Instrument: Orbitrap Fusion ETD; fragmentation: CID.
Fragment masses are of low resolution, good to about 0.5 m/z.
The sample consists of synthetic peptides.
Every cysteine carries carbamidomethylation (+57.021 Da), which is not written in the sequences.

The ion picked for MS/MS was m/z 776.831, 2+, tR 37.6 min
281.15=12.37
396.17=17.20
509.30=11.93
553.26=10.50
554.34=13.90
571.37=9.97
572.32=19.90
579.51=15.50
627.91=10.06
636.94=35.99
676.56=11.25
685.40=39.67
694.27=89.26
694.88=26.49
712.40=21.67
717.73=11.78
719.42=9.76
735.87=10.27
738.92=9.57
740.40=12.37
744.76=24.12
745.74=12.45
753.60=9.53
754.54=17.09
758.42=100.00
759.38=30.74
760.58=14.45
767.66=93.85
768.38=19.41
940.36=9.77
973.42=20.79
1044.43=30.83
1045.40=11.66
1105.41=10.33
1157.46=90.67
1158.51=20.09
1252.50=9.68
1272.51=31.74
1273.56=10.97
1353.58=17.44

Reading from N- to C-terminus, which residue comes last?
It is phenylalanine (F).

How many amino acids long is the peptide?
The peptide is 14 residues long.

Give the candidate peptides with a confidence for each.
AQTFSGHEDALDDF
Reliability: firm
Other candidates: none found

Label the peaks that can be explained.
767.66 -> p-H2O(2+); 1157.46 -> b11; 694.27 -> b13(2+); 636.94 -> b12(2+); 1272.51 -> b12; 1044.43 -> b10; 712.40 -> b7-NH3; 973.42 -> b9; 1158.51 -> b11 M+1; 1353.58 -> y12; 396.17 -> y3; 579.51 -> b11(2+); 281.15 -> y2; 509.30 -> y4; 1045.40 -> b10 M+1; 1273.56 -> b12 M+1; 553.26 -> y10(2+); 1105.41 -> y10; 1252.50 -> y11

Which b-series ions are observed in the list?
b9, b10, b11, b12 and b13.